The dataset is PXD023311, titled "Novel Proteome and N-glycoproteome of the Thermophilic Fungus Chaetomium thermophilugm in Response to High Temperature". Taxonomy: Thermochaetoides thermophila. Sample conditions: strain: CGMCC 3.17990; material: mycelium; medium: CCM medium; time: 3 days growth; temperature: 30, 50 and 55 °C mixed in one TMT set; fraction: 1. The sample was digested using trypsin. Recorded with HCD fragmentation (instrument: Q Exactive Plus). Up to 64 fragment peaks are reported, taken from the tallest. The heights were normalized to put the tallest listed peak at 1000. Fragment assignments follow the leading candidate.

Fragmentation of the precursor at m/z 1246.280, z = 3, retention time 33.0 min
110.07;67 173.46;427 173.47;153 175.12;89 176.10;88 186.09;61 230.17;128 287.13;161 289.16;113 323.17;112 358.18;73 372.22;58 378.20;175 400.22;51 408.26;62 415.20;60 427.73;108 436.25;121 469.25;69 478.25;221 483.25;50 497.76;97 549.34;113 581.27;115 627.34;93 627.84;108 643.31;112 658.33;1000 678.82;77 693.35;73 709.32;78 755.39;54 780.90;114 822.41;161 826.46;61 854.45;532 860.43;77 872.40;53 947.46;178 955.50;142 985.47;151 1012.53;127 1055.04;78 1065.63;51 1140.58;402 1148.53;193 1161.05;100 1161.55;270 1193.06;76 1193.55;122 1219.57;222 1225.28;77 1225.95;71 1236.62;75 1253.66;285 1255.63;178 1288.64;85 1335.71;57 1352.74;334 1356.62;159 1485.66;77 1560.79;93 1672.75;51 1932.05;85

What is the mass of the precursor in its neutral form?
3735.818 Da = 3 × (m/z − 1.00728).

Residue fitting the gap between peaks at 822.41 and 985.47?
It works out to 163.06, which fits tyrosine (Y) (residue mass 163.06).

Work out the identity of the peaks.
y1 175.12, y2 289.16, y4 581.27, y5 709.32, y6 822.41, y7 985.47, y8 1148.53, y9 1219.57, y10 1356.62, y10²⁺ 678.82, y11 1485.66, y19²⁺ 1193.06, b4 658.33, b5 755.39, b6 854.45, b7 955.50, b8 1012.53, b9 1140.58, b10 1253.66, b11 1352.74, y19-CH4SO²⁺ 1161.05, b11-NH3 1335.71, a6 826.46, int GQ 186.09, int TGQ 287.13, int PLM(ox) 358.18, int TGQL 400.22, int PLM(ox)G 415.20, int PVTGQ 483.25, int PLM(ox)GID 643.31, Imm-H 110.07, whole tag 230.17, y19-CH4SO²⁺ 13C 1161.55, y19²⁺ 13C 1193.55

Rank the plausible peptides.
1. (tmt)-ANQDPVTGQLVPLM(ox)GIDAWEHAYYLQYENR | confident

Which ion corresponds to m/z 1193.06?
The peak at m/z 1193.06 is y19²⁺: the last 19 residues (PLMGIDAWEHAYYLQYENR), charge 2+.

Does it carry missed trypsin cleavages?
There are none.

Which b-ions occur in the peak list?
b4, b5, b6, b7, b8, b9, b10 and b11.

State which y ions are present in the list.
y1, y2, y4, y5, y6, y7, y8, y9, y10, y11 and y19.